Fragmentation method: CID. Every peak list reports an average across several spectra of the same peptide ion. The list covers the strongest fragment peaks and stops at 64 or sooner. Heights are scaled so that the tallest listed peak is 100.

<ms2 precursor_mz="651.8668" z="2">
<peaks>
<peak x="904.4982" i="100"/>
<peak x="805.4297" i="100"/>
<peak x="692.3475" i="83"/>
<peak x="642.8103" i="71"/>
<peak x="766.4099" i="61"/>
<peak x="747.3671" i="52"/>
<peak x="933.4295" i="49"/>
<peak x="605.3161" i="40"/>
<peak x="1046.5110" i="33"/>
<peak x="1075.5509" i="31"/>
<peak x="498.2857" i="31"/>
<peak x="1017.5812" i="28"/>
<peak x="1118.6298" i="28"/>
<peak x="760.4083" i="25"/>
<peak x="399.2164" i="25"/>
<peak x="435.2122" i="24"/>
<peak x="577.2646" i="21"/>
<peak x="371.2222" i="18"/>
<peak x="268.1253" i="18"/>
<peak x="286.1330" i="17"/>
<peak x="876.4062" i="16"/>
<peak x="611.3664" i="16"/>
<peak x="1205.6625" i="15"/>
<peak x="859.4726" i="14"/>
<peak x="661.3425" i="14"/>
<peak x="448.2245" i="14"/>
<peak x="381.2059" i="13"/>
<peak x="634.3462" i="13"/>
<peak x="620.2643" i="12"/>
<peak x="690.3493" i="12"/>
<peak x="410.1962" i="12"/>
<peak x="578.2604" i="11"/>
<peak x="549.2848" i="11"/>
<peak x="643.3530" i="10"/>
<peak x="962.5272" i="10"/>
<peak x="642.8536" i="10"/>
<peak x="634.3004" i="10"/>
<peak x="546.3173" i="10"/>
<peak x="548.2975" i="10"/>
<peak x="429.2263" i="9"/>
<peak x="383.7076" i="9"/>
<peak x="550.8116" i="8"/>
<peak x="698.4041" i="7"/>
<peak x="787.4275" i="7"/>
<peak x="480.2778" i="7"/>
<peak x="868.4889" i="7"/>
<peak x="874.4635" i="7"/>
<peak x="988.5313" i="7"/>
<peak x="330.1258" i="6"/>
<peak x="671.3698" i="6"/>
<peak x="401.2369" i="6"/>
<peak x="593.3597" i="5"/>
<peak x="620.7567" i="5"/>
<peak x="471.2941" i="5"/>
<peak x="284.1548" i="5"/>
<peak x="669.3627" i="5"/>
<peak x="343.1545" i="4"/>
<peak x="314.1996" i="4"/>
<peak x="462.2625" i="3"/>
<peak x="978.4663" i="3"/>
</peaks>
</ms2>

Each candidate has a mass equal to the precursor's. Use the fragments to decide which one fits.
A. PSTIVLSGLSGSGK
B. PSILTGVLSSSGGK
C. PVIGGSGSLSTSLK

A fits best. Match counts for b and y ions: 15 for A, 4 for B and 1 for C.

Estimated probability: 0.99
Peak assignments: 904.4982: y10, 805.4297: y9, 692.3475: y8, 605.3161: y7, 498.2857: b5, 1017.5812: y11, 1118.6298: y12, 399.2164: b4, 435.2122: y5, 371.2222: a4, 268.1253: b3-H2O, 286.1330: b3, 611.3664: b6, 1205.6625: y13, 381.2059: b4-H2O, 643.3530: p-NH3++, 642.8536: p-H2O++, 548.2975: y6, 550.8116: y12-H2O++, 698.4041: b7, 787.4275: y9-H2O, 480.2778: b5-H2O, 868.4889: b9, 401.2369: int STIV, 593.3597: b6-H2O, 314.1996: int TIV